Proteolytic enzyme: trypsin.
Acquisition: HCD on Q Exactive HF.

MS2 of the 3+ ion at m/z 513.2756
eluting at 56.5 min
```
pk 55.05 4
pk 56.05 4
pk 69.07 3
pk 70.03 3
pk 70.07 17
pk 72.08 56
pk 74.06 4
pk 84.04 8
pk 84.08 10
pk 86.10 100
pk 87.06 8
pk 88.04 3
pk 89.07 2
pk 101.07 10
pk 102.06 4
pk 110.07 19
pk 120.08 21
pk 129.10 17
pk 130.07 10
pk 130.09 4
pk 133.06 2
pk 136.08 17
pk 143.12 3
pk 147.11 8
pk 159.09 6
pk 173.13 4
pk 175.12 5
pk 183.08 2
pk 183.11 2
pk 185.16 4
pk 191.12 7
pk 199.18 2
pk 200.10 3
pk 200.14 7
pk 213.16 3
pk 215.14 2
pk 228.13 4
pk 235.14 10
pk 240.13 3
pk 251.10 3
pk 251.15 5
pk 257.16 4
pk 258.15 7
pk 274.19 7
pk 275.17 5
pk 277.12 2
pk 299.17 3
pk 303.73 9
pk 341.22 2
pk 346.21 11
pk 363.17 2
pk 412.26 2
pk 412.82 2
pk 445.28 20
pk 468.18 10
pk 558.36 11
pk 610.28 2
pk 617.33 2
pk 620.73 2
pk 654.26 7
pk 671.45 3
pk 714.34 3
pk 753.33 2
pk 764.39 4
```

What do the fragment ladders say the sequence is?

Neutral precursor mass: 1536.805 Da, from m/z 513.2756 at charge 3+.

In the y series, reading runs from the C-terminus and begins at water plus a proton (19.018):
y1 147.11: +128.09 = K
y2 275.17: +128.06 = Q
y3 346.21: +71.04 = A
y4 445.28: +99.07 = V
y5 558.36: +113.08 = L/I
y6 671.45: +113.09 = L/I
Mass difference, last y ion to MH+: 866.36 = a gap (residues unknown)

b series, N-terminal end first, starting from the mass of a proton (1.007):
b? 468.18: +467.17 = a gap (residues unknown)
b? 654.26: +186.08 = W
b? 753.33: +99.07 = V

Joining the ladders at b 753.33 and y 671.45: 114.04 = N

Partial sequence: (467.17 Da)WVNLLVAQK. Any L could be I.

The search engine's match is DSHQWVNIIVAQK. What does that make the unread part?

- DSHQ: calculated 467.176, observed 467.17
Calculated mass 1536.805 Da; observed 1536.805 Da.

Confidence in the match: 99%
Ions assigned: [(72.08, "immonium V"), (74.06, "y1²⁺"), (84.04, "immonium Q-NH3"), (84.08, "immonium K-NH3"), (86.10, "immonium L/I"), (87.06, "immonium N"), (88.04, "a1"), (101.07, "immonium Q"), (110.07, "immonium H"), (129.10, "y1-H2O"), (130.09, "y1-NH3"), (147.11, "y1"), (159.09, "immonium W"), (185.16, "internal-IV-CO"), (200.10, "internal-AQ"), (200.14, "internal-NI-CO"), (213.16, "internal-IV"), (228.13, "internal-NI"), (257.16, "y2-H2O"), (258.15, "y2-NH3"), (275.17, "y2"), (299.17, "internal-VAQ"), (341.22, "internal-NII"), (346.21, "y3"), (412.26, "internal-IVAQ"), (445.28, "y4"), (468.18, "b4"), (558.36, "y5"), (654.26, "b5"), (671.45, "y6"), (753.33, "b6")]